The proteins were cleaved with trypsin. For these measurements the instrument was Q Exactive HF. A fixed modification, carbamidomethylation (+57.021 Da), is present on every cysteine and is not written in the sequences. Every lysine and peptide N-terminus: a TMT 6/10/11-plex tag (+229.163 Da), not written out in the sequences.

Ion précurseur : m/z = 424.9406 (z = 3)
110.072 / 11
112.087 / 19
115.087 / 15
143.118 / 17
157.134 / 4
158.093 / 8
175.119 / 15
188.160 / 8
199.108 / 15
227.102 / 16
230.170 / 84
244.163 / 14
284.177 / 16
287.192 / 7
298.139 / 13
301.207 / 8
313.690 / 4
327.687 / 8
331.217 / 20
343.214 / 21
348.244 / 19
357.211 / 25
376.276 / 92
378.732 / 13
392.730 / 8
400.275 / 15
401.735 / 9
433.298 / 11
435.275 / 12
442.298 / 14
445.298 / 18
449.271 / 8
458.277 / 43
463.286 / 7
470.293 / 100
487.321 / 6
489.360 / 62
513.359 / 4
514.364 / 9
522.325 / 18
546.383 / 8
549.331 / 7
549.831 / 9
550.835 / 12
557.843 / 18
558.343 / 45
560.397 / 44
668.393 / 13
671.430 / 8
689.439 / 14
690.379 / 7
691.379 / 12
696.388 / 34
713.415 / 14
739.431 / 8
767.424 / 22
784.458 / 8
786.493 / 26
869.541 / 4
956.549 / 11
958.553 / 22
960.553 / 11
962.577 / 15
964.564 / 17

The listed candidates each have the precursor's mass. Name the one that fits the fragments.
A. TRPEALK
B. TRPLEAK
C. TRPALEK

TRPEALK (A). Number of matched b and y ions: 13 for A, 7 for B and 7 for C.

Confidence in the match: 99%
What each peak is: b2-NH3 470.29; y1 376.28; intact tag 230.17; y2 489.36; y3 560.40; b4-NH3 696.39; y5 786.49; b4++ 357.21; b5-NH3 767.42; b1 331.22; imm R-NH3 112.09; int PE 227.10; b3-NH3++ 284.18; int PE-CO 199.11; b4 713.42; y4 689.44; b2++ 244.16; int PEA 298.14; b5++ 392.73; b6++ 449.27; y4-H2O 671.43; b5 784.46; y6-NH3++ 463.29; b2 487.32